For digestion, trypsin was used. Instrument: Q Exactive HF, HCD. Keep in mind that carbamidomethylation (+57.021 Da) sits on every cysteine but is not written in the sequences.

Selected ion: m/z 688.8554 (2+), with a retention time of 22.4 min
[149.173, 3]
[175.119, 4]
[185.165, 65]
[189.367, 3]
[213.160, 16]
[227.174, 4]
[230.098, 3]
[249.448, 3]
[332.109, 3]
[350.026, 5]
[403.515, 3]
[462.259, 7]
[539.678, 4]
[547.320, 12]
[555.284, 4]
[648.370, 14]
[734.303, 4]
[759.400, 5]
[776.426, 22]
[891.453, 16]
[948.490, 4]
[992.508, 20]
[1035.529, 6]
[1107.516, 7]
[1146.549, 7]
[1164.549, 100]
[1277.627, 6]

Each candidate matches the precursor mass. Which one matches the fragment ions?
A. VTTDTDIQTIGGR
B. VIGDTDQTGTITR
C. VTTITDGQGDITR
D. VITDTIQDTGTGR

Choice B, VIGDTDQTGTITR. b and y ions matched: 2 for A, 9 for B, 2 for C and 5 for D.

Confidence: 99%
Identified fragments: 175.119 is y1, 547.320 is y5, 648.370 is y6, 776.426 is y7, 891.453 is y8, 992.508 is y9, 1164.549 is y11, 1277.627 is y12, 213.160 is b2, 759.400 is y7-NH3, 1146.549 is y11-H2O, 185.165 is a2, 332.109 is int. DTD